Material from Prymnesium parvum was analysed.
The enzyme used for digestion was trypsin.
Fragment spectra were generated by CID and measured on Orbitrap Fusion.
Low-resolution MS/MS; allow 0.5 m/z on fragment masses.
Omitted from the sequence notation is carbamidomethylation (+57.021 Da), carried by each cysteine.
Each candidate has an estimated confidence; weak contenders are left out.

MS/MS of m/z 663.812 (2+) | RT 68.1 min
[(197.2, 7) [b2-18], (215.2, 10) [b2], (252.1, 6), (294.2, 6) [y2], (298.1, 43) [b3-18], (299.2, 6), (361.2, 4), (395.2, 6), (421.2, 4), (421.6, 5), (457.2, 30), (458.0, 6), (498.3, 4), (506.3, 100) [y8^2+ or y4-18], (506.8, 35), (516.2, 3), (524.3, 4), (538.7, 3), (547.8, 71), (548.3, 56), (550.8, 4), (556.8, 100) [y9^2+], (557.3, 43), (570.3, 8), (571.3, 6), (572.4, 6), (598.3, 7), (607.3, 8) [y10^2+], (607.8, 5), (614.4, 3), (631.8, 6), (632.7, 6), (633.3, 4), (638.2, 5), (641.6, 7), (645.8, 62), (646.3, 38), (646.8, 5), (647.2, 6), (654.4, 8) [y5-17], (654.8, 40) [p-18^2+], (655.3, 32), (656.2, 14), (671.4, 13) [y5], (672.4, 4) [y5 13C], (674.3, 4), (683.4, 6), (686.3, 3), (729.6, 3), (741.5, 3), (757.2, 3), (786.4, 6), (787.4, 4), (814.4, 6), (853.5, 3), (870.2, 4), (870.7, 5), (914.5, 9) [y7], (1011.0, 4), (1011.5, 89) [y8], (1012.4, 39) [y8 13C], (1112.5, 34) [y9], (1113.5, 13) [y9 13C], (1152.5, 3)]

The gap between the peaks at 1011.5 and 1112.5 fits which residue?
A residue mass of 101.0, that of threonine (T), matches the observed gap of 101.0.

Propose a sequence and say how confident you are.
ITTPQDM[Oxidation]ETFK (0.99)